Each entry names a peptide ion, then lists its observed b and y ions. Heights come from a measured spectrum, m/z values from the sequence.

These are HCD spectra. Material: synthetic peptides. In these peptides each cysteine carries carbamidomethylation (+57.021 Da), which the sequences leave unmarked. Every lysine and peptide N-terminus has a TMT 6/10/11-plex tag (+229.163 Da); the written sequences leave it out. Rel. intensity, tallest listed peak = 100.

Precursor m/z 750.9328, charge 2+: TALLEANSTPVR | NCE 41
x=175.119 | rel=98 | assignment=y1
x=274.187 | rel=3 | assignment=y2
x=331.218 | rel=70 | assignment=b1
x=371.240 | rel=37 | assignment=y3
x=402.255 | rel=97 | assignment=b2
x=472.288 | rel=13 | assignment=y4
x=515.339 | rel=100 | assignment=b3
x=559.320 | rel=10 | assignment=y5
x=628.423 | rel=61 | assignment=b4
x=673.363 | rel=8 | assignment=y6
x=744.400 | rel=46 | assignment=y7
x=757.466 | rel=79 | assignment=b5
x=828.503 | rel=34 | assignment=b6
x=873.442 | rel=19 | assignment=y8
x=942.546 | rel=20 | assignment=b7
x=986.527 | rel=24 | assignment=y9
x=1029.578 | rel=10 | assignment=b8
x=1099.611 | rel=18 | assignment=y10
x=1130.625 | rel=4 | assignment=b9
x=1170.648 | rel=19 | assignment=y11
x=1227.678 | rel=4 | assignment=b10

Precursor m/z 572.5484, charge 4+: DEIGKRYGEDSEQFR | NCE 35
x=175.119 | rel=30 | assignment=y1
x=322.187 | rel=7 | assignment=y2
x=345.197 | rel=20 | assignment=b1
x=386.573 | rel=14 | assignment=b6+++
x=440.927 | rel=1 | assignment=b7+++
x=450.246 | rel=20 | assignment=y3
x=459.935 | rel=2 | assignment=b8+++
x=474.240 | rel=35 | assignment=b2
x=501.305 | rel=14 | assignment=b5++
x=502.949 | rel=13 | assignment=b9+++
x=541.291 | rel=100 | assignment=b10+++
x=567.623 | rel=4 | assignment=y12+++
x=570.302 | rel=16 | assignment=b11+++
x=579.289 | rel=8 | assignment=y4
x=587.324 | rel=4 | assignment=b3
x=605.318 | rel=35 | assignment=y13+++
x=613.316 | rel=41 | assignment=b12+++
x=643.792 | rel=2 | assignment=y10++
x=648.332 | rel=30 | assignment=y14+++
x=656.002 | rel=32 | assignment=b13+++
x=666.321 | rel=49 | assignment=y5
x=705.025 | rel=24 | assignment=b14+++
x=781.348 | rel=13 | assignment=y6
x=811.433 | rel=2 | assignment=b10++
x=910.390 | rel=3 | assignment=y7
x=919.470 | rel=4 | assignment=b12++
x=967.412 | rel=8 | assignment=y8
x=983.500 | rel=2 | assignment=b13++
x=1130.475 | rel=6 | assignment=y9

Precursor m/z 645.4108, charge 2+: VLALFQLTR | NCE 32
x=175.119 | rel=57 | assignment=y1
x=276.167 | rel=7 | assignment=y2
x=329.239 | rel=90 | assignment=b1
x=389.251 | rel=4 | assignment=y3
x=442.323 | rel=40 | assignment=b2
x=513.360 | rel=37 | assignment=b3
x=517.309 | rel=7 | assignment=y4
x=626.444 | rel=71 | assignment=b4
x=664.378 | rel=19 | assignment=y5
x=773.512 | rel=36 | assignment=b5
x=777.462 | rel=22 | assignment=y6
x=848.499 | rel=48 | assignment=y7
x=901.571 | rel=47 | assignment=b6
x=961.583 | rel=100 | assignment=y8
x=1014.655 | rel=20 | assignment=b7
x=1115.703 | rel=17 | assignment=b8

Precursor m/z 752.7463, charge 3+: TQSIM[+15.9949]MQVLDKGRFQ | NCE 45
x=147.076 | rel=24 | assignment=y1
x=294.145 | rel=12 | assignment=y2
x=331.218 | rel=47 | assignment=b1
x=432.766 | rel=41 | assignment=y5++
x=450.246 | rel=5 | assignment=y3
x=459.276 | rel=59 | assignment=b2
x=507.267 | rel=14 | assignment=y4
x=546.308 | rel=100 | assignment=b3
x=659.393 | rel=58 | assignment=b4
x=660.385 | rel=15 | assignment=y9++
x=806.428 | rel=13 | assignment=b5
x=864.525 | rel=29 | assignment=y5
x=979.552 | rel=10 | assignment=y6
x=1092.636 | rel=13 | assignment=y7
x=1191.705 | rel=6 | assignment=y8

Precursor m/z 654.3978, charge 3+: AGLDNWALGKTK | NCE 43
x=301.207 | rel=33 | assignment=b1
x=358.229 | rel=43 | assignment=b2
x=376.276 | rel=31 | assignment=y1
x=417.794 | rel=2 | assignment=y3++
x=446.305 | rel=6 | assignment=y4++
x=471.313 | rel=24 | assignment=b3
x=477.323 | rel=30 | assignment=y2
x=502.847 | rel=4 | assignment=y5++
x=538.366 | rel=4 | assignment=y6++
x=586.340 | rel=100 | assignment=b4
x=631.405 | rel=2 | assignment=y7++
x=688.427 | rel=3 | assignment=y8++
x=700.383 | rel=72 | assignment=b5
x=802.482 | rel=1 | assignment=y10++
x=834.581 | rel=4 | assignment=y3
x=886.462 | rel=20 | assignment=b6
x=891.603 | rel=15 | assignment=y4
x=957.499 | rel=17 | assignment=b7
x=1004.687 | rel=9 | assignment=y5
x=1070.583 | rel=5 | assignment=b8
x=1075.724 | rel=7 | assignment=y6
x=1127.605 | rel=3 | assignment=b9

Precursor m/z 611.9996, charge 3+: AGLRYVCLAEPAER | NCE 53
x=175.119 | rel=100 | assignment=y1
x=301.207 | rel=24 | assignment=b1
x=304.162 | rel=6 | assignment=y2
x=314.211 | rel=17 | assignment=b4++
x=358.229 | rel=52 | assignment=b2
x=375.199 | rel=5 | assignment=y3
x=395.742 | rel=7 | assignment=b5++
x=445.276 | rel=8 | assignment=b6++
x=471.313 | rel=31 | assignment=b3
x=472.251 | rel=45 | assignment=y4
x=525.292 | rel=19 | assignment=b7++
x=581.834 | rel=6 | assignment=b8++
x=601.294 | rel=3 | assignment=y5
x=617.352 | rel=5 | assignment=b9++
x=627.414 | rel=2 | assignment=b4
x=672.331 | rel=5 | assignment=y6
x=785.415 | rel=3 | assignment=y7
x=1049.576 | rel=2 | assignment=b7